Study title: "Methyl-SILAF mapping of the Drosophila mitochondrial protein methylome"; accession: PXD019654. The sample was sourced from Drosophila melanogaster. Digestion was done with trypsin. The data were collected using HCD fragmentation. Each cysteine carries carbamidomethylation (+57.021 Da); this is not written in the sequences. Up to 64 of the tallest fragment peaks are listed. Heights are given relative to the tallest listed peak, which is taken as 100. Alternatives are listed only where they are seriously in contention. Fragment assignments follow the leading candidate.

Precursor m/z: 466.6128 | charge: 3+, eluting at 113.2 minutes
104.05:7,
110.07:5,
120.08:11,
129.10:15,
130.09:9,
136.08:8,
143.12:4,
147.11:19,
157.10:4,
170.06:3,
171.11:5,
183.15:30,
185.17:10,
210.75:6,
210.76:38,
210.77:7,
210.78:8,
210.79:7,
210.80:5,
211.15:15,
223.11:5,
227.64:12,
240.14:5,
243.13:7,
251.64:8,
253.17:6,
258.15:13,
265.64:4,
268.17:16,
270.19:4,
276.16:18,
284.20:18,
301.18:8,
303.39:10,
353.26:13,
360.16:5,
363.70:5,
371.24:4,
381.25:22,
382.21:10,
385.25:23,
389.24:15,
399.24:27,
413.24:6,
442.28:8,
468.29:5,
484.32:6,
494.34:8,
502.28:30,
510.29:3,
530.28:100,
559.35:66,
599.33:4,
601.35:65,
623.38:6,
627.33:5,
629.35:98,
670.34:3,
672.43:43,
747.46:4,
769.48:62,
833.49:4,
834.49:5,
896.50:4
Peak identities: 147.11 (y_1), 276.16 (y_2), 389.24 (y_3), 559.35 (y_5), 672.43 (y_6), 769.48 (y_7), 385.25 (y_7 2+), 270.19 (b_2), 399.24 (b_3), 530.28 (b_4), 265.64 (b_4 2+), 629.35 (b_5), 363.70 (b_6 2+), 896.50 (b_8), 129.10 (y_1-H2O), 130.09 (y_1-NH3), 258.15 (y_2-H2O), 253.17 (b_2-NH3), 382.21 (b_3-NH3), 371.24 (a_3), 502.28 (a_4), 601.35 (a_5), 143.12 (internal LG-CO), 171.11 (internal LG), 183.15 (internal PL-CO), 211.15 (internal PL), 243.13 (internal IE), 268.17 (internal PLG), 284.20 (internal LGL), 360.16 (internal EMV), 381.25 (internal PLGL), 413.24 (internal GLIE), 494.34 (internal PLGLI), 623.38 (internal PLGLIE), 104.05 (imm(M))
Leading candidate: IREMVPLGLIEK [99%]
Elemental formula: C63H112N16O17S | Calculated mass: 1396.8112 Da | Error: +3.8 ppm | Backbone bonds with an ion: 10 of 11 | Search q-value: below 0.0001 | Measured neutral mass: 1396.817 Da